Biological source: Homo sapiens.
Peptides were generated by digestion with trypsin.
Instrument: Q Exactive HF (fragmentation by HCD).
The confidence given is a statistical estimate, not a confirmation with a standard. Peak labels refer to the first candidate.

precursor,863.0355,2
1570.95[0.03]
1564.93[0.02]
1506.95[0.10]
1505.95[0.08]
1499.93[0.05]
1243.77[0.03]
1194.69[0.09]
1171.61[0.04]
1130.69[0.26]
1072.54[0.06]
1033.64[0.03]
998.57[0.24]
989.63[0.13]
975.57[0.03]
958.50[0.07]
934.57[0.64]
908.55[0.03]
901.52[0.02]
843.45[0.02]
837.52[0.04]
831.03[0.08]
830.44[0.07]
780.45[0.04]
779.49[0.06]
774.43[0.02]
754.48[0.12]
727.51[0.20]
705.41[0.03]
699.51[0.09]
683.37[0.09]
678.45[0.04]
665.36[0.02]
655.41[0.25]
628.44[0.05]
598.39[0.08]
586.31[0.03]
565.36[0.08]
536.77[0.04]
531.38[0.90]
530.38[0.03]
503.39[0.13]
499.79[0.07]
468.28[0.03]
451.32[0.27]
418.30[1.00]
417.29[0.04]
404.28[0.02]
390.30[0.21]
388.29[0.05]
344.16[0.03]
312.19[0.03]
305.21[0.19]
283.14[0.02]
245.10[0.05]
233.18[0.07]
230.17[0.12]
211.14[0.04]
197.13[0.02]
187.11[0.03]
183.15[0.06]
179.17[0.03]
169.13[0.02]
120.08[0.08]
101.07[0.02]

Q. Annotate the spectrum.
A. 451.32 is y1 +K[TMTpro], 598.39 is y2 +F, 655.41 is y3 +G, 754.48 is y4 +V, 901.52 is y5 +M[Oxidation], 998.57 is y6 +P, 499.79 is y6++, 1194.69 is y8 +PV, 418.30 is b1 +[TMTpro]-L, 531.38 is b2 +I, 628.44 is b3 +P, 727.51 is b4 +V, 837.52 is y5-CH4SO, 934.57 is y6-CH4SO, 1033.64 is y7-CH4SO, 1130.69 is y8-CH4SO, 1243.77 is y9-CH4SO, 390.30 is a1, 503.39 is a2, 699.51 is a4, 831.03 is precursor-CH4SO++, 169.13 is int(PV-CO), 183.15 is int(IP-CO), 197.13 is int(PV), 211.14 is int(IP), 245.10 is int(PM[Oxidation]), 344.16 is int(VPM[Oxidation]), 120.08 is F immonium, 305.21 is cleaved tag

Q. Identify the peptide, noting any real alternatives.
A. [TMTpro]-LIPVPM[Oxidation]VGFK[TMTpro]
Estimated confidence: 0.99

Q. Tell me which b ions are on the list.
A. b1, b2, b3 and b4.

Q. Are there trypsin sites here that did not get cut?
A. None were missed.

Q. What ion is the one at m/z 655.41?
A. The signal at m/z 655.41 is annotated y3: the last 3 residues (GFK), charge 1+.

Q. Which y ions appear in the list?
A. y1, y2, y3, y4, y5, y6 and y8.